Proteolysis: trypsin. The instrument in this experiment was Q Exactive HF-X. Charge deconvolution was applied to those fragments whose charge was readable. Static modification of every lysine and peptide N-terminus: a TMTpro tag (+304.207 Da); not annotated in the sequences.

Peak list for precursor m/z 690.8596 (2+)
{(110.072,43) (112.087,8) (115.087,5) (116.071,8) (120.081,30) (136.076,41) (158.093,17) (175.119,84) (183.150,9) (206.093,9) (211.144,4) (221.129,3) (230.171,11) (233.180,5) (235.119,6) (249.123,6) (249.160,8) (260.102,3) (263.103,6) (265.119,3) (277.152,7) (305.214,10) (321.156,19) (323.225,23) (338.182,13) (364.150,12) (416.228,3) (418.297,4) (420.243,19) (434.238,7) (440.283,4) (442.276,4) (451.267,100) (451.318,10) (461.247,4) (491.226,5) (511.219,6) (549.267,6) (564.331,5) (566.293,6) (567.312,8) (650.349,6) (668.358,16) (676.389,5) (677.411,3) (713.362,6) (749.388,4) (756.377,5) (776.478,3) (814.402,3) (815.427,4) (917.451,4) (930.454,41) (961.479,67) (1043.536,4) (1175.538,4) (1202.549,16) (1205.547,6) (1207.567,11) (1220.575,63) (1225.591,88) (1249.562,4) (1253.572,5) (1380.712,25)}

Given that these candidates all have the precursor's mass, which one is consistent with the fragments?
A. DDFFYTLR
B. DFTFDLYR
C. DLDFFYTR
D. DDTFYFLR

The answer is DFTFDLYR, option B. Ion types: b and y; matched: 3 for A, 13 for B, 3 for C and 3 for D.

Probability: 0.99
What each peak is: immonium R-NH3 at 112.087 | immonium F at 120.081 | immonium Y at 136.076 | y1-NH3 at 158.093 | y1 at 175.119 | internal FT-CO at 221.129 | internal FT at 249.123 | internal FD at 263.103 | whole tag at 305.214 | y2-NH3 at 321.156 | y2 at 338.182 | internal TFD at 364.150 | b1 at 420.243 | y3-NH3 at 434.238 | y3 at 451.267 | internal FTFD at 511.219 | y4-NH3 at 549.267 | y4 at 566.293 | b2 at 567.312 | b3-H2O at 650.349 | b3 at 668.358 | y5 at 713.362 | y6 at 814.402 | b4 at 815.427 | b5 at 930.454 | y7 at 961.479 | b6 at 1043.536 | parent at 1380.712